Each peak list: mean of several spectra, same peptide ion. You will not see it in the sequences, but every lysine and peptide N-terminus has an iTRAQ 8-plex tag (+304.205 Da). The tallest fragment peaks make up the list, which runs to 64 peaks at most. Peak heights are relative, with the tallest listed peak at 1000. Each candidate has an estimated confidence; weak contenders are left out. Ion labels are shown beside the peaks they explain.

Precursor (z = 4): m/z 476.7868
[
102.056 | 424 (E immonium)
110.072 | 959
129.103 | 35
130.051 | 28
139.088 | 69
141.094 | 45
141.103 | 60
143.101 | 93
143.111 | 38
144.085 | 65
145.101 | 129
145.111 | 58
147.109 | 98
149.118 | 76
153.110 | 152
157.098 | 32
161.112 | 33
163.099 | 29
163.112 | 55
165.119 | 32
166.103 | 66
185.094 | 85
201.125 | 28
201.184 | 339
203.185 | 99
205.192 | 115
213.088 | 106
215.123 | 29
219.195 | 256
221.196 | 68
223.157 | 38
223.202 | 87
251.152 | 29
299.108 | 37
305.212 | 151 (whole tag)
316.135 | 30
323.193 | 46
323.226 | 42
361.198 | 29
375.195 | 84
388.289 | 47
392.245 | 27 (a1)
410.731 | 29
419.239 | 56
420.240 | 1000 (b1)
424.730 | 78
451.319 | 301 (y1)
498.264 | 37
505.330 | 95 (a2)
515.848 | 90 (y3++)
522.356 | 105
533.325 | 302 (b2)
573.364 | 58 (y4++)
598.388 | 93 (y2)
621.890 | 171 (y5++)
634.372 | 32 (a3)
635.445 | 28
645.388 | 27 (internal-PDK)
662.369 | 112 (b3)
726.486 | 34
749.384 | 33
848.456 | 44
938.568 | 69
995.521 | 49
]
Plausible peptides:
* DIEPDKFK | very high
Mods: only the fixed ones | Intensity explained: 40% | From protein: Probable hydrolase YcaC (ycaC, P21367) | Residues whose order the peaks leave open: none

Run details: The material is from Escherichia coli. The fragments were produced by HCD.